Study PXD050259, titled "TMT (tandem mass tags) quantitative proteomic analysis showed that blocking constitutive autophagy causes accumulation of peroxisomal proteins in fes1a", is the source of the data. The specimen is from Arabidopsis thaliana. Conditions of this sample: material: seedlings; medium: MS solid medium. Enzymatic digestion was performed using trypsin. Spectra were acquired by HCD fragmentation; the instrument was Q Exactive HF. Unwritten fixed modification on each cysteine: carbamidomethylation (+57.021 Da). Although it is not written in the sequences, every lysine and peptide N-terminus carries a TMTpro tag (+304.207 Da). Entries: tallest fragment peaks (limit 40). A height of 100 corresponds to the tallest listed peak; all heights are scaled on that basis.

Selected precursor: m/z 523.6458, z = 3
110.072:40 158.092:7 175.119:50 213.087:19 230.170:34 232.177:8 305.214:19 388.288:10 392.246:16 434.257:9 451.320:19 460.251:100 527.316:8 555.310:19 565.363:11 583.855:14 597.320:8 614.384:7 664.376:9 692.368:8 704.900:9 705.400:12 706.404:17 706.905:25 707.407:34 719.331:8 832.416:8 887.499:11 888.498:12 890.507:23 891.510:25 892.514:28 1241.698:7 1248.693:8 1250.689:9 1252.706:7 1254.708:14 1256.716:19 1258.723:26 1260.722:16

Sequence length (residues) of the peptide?
Peptide length = 9 residues.

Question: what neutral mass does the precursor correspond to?
1567.916 Da. Working: subtract the proton mass 1.00728 from the m/z, then multiply by 3.

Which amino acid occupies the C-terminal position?
Residue: arginine (R).

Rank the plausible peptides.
{"KLSGDGVER": "high"}

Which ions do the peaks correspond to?
y4+ (460.251), y1+ (175.119), whole tag (305.214), b6++ (583.855), y7+ (719.331), y8+ (832.416), y1-NH3+ (158.092)

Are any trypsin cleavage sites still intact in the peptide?
The peptide has 1, after K1.